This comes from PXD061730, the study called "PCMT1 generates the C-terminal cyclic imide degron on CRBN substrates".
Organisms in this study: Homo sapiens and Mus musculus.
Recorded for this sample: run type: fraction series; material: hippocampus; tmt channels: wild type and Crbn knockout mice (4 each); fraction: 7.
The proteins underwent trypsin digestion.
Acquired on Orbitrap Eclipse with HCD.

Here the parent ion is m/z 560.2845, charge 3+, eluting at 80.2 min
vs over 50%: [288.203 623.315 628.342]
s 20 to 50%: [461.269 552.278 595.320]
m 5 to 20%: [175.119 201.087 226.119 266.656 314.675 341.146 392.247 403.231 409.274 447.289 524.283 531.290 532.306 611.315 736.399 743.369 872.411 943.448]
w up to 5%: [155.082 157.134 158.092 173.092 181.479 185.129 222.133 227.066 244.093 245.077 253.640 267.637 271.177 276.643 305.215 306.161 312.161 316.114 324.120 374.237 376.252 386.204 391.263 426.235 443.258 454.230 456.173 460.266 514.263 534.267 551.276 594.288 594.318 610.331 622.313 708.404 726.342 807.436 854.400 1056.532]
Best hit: (tmtpro)-SC(cam)ALAEDPQDLR
Confidence in the match: confident
PTMs: a TMTpro tag on the N-terminus and carbamidomethylation on C2
Mass error: -0.0 ppm
Explained intensity: 85%
Protein: Cell division cycle and apoptosis regulator protein 1 (Ccar1, Q8CH18)
Position in protein: 461-472
Protein's organism: Mus musculus
Neutral mass: 1677.832 Da
Order not shown by the fragments: none
Annotated peaks: y1 +R = 175.12, y2 +L = 288.20, y3 +D = 403.23, y4 +Q = 531.29, y5 +P = 628.34, y5²⁺ = 314.68, y6 +D = 743.37, y7 +E = 872.41, y8 +A = 943.45, y9 +L = 1056.53, b1 +(tmtpro)-S = 392.25, b2 +C(cam) = 552.28, b3 +A = 623.32, b4 +L = 736.40, b5 +A = 807.44, y1-NH3 = 158.09, y2-NH3 = 271.18, y3-NH3 = 386.20, y4-NH3 = 514.26, y5-H2O = 610.33, y5-NH3 = 611.32, y5-NH3²⁺ = 306.16, y6-NH3 = 726.34, y7-H2O = 854.40, b2-H2O = 534.27, a2 = 524.28, a3 = 595.32, a4 = 708.40, AL-CO internal = 157.13, AE-CO internal = 173.09, AL internal = 185.13, AE internal = 201.09, PQ internal = 226.12, ED-H2O internal = 227.07, QD internal = 244.09, ED internal = 245.08, AED internal = 316.11, DPQ internal = 341.15, PQDL internal = 454.23, DPQD internal = 456.17, tag ion = 305.22